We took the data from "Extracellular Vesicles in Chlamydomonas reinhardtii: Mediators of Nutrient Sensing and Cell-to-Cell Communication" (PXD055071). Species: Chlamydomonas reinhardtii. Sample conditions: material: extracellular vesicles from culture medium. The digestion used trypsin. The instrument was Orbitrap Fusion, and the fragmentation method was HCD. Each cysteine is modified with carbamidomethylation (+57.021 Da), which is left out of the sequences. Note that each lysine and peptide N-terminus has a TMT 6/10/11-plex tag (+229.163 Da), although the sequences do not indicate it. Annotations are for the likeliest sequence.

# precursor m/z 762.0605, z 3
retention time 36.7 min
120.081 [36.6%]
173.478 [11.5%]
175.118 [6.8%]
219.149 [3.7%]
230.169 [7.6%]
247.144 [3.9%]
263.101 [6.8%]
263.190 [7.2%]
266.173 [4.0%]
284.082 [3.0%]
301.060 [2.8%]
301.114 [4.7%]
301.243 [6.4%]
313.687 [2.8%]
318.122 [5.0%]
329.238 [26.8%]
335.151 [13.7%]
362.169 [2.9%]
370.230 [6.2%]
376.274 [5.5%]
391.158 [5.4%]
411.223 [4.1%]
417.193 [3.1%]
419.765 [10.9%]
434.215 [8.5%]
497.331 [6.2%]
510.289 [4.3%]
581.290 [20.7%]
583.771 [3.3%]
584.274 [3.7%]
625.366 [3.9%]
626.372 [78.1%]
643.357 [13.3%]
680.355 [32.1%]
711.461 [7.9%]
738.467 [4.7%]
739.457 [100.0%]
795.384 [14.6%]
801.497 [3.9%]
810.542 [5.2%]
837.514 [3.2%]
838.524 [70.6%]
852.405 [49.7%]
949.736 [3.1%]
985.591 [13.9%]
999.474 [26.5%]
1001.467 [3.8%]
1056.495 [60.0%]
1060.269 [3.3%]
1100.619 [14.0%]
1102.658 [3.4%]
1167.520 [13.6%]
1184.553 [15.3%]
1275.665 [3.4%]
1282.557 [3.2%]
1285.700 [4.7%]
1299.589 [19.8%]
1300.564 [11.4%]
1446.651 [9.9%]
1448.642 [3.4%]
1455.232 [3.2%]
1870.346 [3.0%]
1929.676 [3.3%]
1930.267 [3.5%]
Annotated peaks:
- y1 +R, 175.118
- y2 +C, 335.151
- y3 +V, 434.215
- y4 +F, 581.290
- y5 +V, 680.355
- y6 +D, 795.384
- y7 +G, 852.405
- y8 +F, 999.474
- y9 +G, 1056.495
- y10 +Q, 1184.553
- y11 +D, 1299.589
- y12 +F, 1446.651
- b1 +V, 329.238
- b3 +PA, 497.331
- b4 +E, 626.372
- b5 +I, 739.457
- b6 +V, 838.524
- b7 +F, 985.591
- b8 +D, 1100.619
- b10 +QG, 1285.700
- y2-NH3, 318.122
- y3-NH3, 417.193
- y10-NH3, 1167.520
- y10-H2O^2, 583.771
- y11-NH3, 1282.557
- a1, 301.243
- a5, 711.461
- int VF-CO, 219.149
- int VF, 247.144
- int FD, 263.101
- int DQG, 301.114
- int VFD, 362.169
- int PAEI, 411.223
- int PAEIV, 510.289
- immonium F, 120.081
- cleaved tag, 230.169
- y10-H2O^2 iso1, 584.274
Top hit: VPAEIVFDQGFGDVFVCR
Confidence: very strong
Other contenders: none close
Elemental formula: C102[13C]4H159N24[15N]O29S
Mass error: +1.6 ppm
Bonds covered: 16 of 17
Protein match: Carbonic anhydrase (Cah6, Q6S7R9)
Position in protein: 108-125
Organism: Chlamydomonas reinhardtii
Observed mass: 2283.160 Da